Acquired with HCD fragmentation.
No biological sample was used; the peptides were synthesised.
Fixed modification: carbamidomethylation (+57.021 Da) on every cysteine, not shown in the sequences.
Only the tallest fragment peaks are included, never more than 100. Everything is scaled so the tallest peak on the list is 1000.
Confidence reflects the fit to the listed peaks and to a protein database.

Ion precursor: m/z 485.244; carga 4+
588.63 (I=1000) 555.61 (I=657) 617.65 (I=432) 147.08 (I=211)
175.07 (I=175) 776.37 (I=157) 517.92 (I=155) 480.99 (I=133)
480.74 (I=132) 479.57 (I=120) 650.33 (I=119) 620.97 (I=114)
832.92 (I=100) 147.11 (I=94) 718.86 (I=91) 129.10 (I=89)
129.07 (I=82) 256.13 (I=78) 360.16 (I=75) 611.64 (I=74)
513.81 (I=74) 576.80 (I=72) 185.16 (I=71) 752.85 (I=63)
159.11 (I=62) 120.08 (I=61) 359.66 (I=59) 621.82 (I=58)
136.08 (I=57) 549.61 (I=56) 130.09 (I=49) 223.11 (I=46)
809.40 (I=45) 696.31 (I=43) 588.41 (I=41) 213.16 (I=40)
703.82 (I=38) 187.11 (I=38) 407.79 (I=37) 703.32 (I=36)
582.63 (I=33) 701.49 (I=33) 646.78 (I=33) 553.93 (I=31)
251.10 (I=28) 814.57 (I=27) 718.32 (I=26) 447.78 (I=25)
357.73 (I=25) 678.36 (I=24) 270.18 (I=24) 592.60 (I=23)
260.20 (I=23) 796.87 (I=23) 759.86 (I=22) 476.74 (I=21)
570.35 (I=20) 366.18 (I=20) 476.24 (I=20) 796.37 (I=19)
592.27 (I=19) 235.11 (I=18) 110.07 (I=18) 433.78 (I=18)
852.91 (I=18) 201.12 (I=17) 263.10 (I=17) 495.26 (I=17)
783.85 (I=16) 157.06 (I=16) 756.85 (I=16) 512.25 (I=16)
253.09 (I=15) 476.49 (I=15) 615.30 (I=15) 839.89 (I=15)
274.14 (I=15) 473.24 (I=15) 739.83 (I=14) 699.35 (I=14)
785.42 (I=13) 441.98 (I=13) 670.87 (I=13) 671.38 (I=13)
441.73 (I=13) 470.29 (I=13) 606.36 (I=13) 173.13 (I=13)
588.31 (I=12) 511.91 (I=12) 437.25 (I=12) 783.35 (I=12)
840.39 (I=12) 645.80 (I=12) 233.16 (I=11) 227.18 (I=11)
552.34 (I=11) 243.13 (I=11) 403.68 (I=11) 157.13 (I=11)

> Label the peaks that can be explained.
147.11 y1 +K | 260.20 y2 +L | 357.73 y6^2 | 495.26 y8^2 +CD | 576.80 y9^2 +Y | 650.33 y10^2 +F | 718.86 y11^2 +H | 479.57 y11^3 | 776.37 y12^2 +D | 517.92 y12^3 | 832.92 y13^2 +L | 555.61 y13^3 | 588.63 y14^3 +V | 441.73 y14^4 | 617.65 y15^3 +S | 175.07 b2 +SS | 274.14 b3 +V | 783.35 b13^2 | 129.10 y1-H2O | 130.09 y1-NH3 | 157.06 b2-H2O | 256.13 b3-H2O | 147.08 a2 | 480.74 p-H2O^4 | 480.99 p-NH3^4 | 159.11 internal SV-CO | 185.16 internal VL-CO | 187.11 internal SV | 213.16 internal VL | 227.18 internal LL | 253.09 internal DH | 366.18 internal LDH | 110.07 H immonium | 120.08 F immonium | 136.08 Y immonium | 441.98 y14^4 isotope | 783.85 b13^2 isotope

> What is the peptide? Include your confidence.
1) SSVLDHFYCDRGQLLK | 0.99